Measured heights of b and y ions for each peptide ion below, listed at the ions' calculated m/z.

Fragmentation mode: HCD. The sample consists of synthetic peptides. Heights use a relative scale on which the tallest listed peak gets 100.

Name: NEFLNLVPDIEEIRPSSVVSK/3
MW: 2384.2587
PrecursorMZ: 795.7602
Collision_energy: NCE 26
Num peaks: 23
147.113 2 y1
234.145 3 y2
244.093 23 b2
333.213 2 y3
391.161 34 b3
504.245 7 b4
618.288 3 b5
672.380 6 y12 2+
703.398 3 y7
731.372 8 b6
778.420 100 y14 2+
827.954 53 y15 2+
830.441 2 b7
884.496 22 y16 2+
933.983 1 b16 2+
941.518 33 y17 2+
972.584 1 y9
998.060 24 y18 2+
1071.594 11 y19 2+
1101.626 2 y10
1230.669 1 y11
1343.753 1 y12
1555.833 14 y14

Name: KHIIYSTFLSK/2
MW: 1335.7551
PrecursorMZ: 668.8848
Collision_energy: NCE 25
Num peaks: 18
147.113 5 y1
234.145 7 y2
266.161 12 b2
347.229 3 y3
379.245 10 b3
492.329 6 b4
595.345 2 y5
595.832 2 b10 2+
604.837 100 y10 2+
655.393 2 b5
682.377 4 y6
845.440 14 y7
958.524 27 y8
990.541 3 b8
1071.609 33 y9
1103.625 5 b9
1190.657 1 b10
1208.667 7 y10

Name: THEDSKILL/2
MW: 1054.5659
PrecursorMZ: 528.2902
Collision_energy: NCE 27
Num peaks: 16
239.114 81 b2
245.186 63 y2
349.659 6 b6 2+
358.270 5 y3
368.156 14 b3
406.201 25 b7 2+
462.743 100 b8 2+
477.766 50 y8 2+
483.183 13 b4
570.215 4 b5
573.397 9 y5
688.424 11 y6
698.310 38 b6
811.394 54 b7
817.467 54 y7
924.479 11 b8

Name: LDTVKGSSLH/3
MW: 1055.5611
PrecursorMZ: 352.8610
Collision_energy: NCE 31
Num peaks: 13
156.077 100 y1
229.118 9 b2
269.161 8 y2
314.674 21 y6 2+
356.193 5 y3
364.208 8 y7 2+
414.732 9 y8 2+
443.225 5 y4
472.246 24 y9 2+
500.246 46 y5
628.341 38 y6
727.410 7 y7
788.415 1 b8